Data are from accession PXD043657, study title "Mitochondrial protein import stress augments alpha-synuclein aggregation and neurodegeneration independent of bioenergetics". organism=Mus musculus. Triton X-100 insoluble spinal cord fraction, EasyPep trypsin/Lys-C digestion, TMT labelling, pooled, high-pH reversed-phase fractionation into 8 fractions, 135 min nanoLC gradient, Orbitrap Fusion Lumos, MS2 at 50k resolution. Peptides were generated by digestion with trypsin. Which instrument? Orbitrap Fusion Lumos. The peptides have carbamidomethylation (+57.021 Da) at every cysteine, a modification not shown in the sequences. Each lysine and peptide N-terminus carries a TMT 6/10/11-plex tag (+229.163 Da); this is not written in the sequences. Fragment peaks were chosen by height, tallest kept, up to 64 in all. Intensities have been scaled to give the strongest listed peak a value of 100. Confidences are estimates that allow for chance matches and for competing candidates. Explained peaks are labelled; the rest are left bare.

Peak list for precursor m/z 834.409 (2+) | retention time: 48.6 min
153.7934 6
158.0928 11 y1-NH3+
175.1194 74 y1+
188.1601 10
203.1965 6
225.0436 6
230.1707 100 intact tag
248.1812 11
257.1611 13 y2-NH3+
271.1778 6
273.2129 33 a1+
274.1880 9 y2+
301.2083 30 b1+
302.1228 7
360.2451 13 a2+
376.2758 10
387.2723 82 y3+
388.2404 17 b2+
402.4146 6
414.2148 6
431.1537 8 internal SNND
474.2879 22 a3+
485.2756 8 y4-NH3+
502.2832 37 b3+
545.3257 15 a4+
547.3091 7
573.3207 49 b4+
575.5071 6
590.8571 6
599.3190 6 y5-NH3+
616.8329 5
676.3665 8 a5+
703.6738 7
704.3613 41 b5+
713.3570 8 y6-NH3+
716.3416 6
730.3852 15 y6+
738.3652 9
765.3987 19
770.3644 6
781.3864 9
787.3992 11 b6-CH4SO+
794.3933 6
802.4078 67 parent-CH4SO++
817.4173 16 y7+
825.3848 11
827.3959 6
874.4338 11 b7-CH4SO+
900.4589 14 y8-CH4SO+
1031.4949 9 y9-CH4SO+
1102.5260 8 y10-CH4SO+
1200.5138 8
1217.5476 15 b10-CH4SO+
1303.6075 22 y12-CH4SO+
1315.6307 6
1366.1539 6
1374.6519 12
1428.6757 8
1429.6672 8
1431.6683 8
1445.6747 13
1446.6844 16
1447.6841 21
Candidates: {"ASNAMM(ox)SNNDLVR": "95%"}
Elemental formula: C63[13C]4H115N20[15N]O24S2 | Calculated monoisotopic mass: 1666.7970 Da | Intensity explained: 73% | Bond coverage: 10 of 12 | Protein: Tropomodulin-1 (Tmod1, P49813) | Protein positions: 328-340 | Protein's organism: Mus musculus | Neutral mass: 1666.803 Da | Residues the ladder does not order: N8-D10